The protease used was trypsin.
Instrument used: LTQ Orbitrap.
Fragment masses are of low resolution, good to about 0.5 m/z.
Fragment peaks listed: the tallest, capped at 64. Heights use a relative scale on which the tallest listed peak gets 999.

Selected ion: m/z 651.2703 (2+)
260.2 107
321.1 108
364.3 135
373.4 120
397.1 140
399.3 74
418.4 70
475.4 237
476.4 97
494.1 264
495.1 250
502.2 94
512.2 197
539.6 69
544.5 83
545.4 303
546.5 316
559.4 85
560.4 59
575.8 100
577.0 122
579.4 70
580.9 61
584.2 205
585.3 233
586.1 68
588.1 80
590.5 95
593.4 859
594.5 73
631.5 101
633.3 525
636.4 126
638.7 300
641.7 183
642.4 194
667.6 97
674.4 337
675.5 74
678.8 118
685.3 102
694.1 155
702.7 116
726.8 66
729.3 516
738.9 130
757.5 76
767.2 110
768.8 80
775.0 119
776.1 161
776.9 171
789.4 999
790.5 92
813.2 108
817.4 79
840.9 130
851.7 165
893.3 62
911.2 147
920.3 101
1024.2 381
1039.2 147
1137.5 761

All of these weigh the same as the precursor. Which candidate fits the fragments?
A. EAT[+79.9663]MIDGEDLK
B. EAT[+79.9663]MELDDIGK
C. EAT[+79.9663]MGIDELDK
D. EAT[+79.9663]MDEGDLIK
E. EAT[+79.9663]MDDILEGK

Option: D; peptide: EAT[+79.9663]MDEGDLIK. How many b and y ions does each candidate match? 3 for A, 3 for B, 2 for C, 7 for D and 4 for E.

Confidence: 99%
Peak identities: {"789.4": "y7+", "1137.5": "b10-H2O+", "674.4": "y6+", "545.4": "y5+", "642.4": "precursor-H2O++", "911.2": "b8-H2O+", "364.3": "b3-H2O+", "373.4": "y3+", "260.2": "y2+", "920.3": "y8+", "790.5": "y7+ 13C", "757.5": "b6+", "675.5": "y6+ 13C"}